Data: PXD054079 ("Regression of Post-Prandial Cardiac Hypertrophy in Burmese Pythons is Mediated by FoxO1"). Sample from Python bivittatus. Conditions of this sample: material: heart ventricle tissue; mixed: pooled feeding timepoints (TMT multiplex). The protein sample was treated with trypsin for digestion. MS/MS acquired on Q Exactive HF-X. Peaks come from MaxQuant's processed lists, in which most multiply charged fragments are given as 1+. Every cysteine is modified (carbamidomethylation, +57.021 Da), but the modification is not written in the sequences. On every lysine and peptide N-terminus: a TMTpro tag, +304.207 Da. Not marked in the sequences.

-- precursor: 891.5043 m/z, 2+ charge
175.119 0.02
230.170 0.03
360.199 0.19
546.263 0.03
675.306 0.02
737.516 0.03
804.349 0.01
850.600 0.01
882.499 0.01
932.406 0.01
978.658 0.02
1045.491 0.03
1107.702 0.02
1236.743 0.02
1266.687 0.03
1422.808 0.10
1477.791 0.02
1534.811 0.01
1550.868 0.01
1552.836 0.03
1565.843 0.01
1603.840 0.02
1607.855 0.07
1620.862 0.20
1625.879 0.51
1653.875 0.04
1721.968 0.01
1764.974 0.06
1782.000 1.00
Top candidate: KLQEEADQGR - 0.99
Molecular formula: C63[13C]14H130N18[15N]4O25
Calculated monoisotopic mass: 1780.9929 Da
Error: +0.7 ppm
Explained intensity: 60%
Source protein: Antithrombin-III (SERPINC1, A0A9F2KUX5)
Residues: 47-56
Taxon: Python bivittatus
Precursor neutral mass: 1780.994 Da
Stretches of unproven order: A6-D7
Peak labels: {"175.12": "y1 +R", "360.20": "y3 +QG", "546.26": "y5 +AD", "675.31": "y6 +E", "804.35": "y7 +E", "932.41": "y8 +Q", "1045.49": "y9 +L", "737.52": "b1 +K", "850.60": "b2 +L", "978.66": "b3 +Q", "1107.70": "b4 +E", "1236.74": "b5 +E", "1422.81": "b7 +AD", "1550.87": "b8 +Q", "882.50": "parent-H2O++", "1782.00": "parent"}